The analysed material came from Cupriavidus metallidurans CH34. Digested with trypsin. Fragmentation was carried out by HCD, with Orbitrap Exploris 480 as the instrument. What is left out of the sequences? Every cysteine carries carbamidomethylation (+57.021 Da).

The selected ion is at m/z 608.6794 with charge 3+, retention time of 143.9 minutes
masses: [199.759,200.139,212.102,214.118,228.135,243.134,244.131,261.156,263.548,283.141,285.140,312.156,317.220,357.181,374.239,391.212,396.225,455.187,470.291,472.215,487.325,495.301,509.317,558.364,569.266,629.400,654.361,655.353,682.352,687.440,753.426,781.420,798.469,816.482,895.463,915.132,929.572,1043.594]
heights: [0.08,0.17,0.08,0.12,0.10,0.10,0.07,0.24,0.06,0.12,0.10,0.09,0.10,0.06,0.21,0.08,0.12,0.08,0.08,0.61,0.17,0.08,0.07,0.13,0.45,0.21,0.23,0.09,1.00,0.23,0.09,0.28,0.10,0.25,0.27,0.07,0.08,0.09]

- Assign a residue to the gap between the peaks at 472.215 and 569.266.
  Gap 97.051: proline (P), residue mass 97.053.

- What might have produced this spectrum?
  {"RAEDPLVNLESLLLNK": 0.99}

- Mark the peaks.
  [(200.14, "internal NL-CO"), (214.12, "internal VN"), (228.14, "internal NL"), (243.13, "internal LE"), (244.13, "y2-NH3"), (261.16, "y2"), (285.14, "b5^2"), (374.24, "y3"), (391.21, "b7^2"), (455.19, "b4-NH3"), (472.22, "b4"), (487.33, "y4"), (569.27, "b5"), (654.36, "a6"), (682.35, "b6"), (687.44, "y6"), (753.43, "a7"), (781.42, "b7"), (798.47, "y7-H2O"), (816.48, "y7"), (895.46, "b8"), (929.57, "y8")]

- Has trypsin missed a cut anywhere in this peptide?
  1 skipped, after R1.

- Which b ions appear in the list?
  b4, b5, b6, b7 and b8.

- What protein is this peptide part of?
  Transcription-repair-coupling factor (mfd, Q1LLZ2), residues 371 to 386.